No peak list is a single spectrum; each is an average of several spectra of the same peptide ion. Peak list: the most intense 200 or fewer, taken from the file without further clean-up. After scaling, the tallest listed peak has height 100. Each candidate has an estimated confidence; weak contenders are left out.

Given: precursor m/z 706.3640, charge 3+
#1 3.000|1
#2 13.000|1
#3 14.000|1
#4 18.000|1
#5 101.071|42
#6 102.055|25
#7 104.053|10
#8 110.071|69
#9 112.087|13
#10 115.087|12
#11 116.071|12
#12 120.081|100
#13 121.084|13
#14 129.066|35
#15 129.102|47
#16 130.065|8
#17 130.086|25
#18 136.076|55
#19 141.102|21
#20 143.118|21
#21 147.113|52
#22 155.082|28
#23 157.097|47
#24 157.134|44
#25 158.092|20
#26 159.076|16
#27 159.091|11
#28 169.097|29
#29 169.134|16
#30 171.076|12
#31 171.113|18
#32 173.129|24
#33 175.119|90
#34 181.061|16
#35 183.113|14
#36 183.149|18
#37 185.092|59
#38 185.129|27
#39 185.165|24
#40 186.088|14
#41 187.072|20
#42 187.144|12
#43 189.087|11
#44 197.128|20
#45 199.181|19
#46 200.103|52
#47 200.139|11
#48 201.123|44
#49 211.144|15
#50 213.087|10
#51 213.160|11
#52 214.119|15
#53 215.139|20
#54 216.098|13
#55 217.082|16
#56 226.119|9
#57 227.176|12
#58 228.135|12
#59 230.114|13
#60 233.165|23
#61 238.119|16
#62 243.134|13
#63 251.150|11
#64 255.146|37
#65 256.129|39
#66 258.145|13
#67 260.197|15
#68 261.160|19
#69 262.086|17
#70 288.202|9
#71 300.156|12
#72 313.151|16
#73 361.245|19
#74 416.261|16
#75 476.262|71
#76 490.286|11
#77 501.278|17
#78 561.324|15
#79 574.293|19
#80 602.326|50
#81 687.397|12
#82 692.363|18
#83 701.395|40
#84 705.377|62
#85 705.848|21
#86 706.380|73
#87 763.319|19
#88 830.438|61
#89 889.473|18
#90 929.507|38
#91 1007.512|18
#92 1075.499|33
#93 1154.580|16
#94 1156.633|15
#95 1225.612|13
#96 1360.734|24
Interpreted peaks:
* 175.12 = y1
* 288.20 = y2
* 416.26 = y3
* 602.33 = y5
* 701.40 = y6
* 830.44 = y7
* 929.51 = y8
* 1156.63 = y10
* 1360.73 = y12
* 129.07 = b2
* 200.10 = b3
* 1075.50 = b11
* 158.09 = y1-NH3
* 101.07 = a2
* 102.06 = imm(E)
* 110.07 = imm(H)
* 112.09 = imm(R-NH3)
* 120.08 = imm(F)
* 136.08 = imm(Y)
* 121.08 = imm(F) isotope
Rank 1: GAALGYSHGFNIVEVGEQIR
Assignment confidence: confident, 99%
Chemical formula: C94H145N27O29
Monoisotopic mass: 2116.0702 Da
Bond coverage: 12 of 19
Protein: Ketol-acid reductoisomerase (NADP(+)) (ilvC, P05793)
Location: 125-144
Protein's organism: Escherichia coli

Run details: Source organism: Escherichia coli. MS2 fragmentation method: HCD.